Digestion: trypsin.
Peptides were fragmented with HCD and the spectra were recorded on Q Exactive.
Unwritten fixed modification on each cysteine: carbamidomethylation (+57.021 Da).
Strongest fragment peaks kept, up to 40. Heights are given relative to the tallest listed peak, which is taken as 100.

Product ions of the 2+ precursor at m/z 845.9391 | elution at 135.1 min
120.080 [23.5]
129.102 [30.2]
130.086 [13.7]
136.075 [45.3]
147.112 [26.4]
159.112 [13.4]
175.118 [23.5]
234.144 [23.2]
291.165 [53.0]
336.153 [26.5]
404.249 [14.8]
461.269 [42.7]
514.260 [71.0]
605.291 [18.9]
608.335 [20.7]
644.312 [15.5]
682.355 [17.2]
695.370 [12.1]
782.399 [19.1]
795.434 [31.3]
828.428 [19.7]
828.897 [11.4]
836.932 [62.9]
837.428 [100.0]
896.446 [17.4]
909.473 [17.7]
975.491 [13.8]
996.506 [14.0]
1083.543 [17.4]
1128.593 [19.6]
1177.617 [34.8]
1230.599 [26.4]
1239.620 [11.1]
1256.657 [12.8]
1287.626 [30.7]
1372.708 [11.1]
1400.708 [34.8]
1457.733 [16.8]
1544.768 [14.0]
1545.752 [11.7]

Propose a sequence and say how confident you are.
REVEPALNSSFGLGSK
Conf.: almost certain
Other possibilities: -

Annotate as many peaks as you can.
{"imm F": 120.080, "y1-H2O": 129.102, "y1-NH3": 130.086, "y1": 147.112, "y2": 234.144, "y3": 291.165, "y4": 404.249, "y5": 461.269, "b4": 514.260, "y6": 608.335, "b12^2": 644.312, "b6": 682.355, "y7": 695.370, "y8": 782.399, "b7": 795.434, "parent-H2O^2": 836.932, "parent-NH3^2": 837.428, "y9": 896.446, "b8": 909.473, "b9": 996.506, "b10": 1083.543, "y12": 1177.617, "b11": 1230.599, "b12": 1287.626, "a13": 1372.708, "b13": 1400.708, "b14": 1457.733, "b15": 1544.768}

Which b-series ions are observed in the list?
b4, b6, b7, b8, b9, b10, b11, b12, b13, b14 and b15.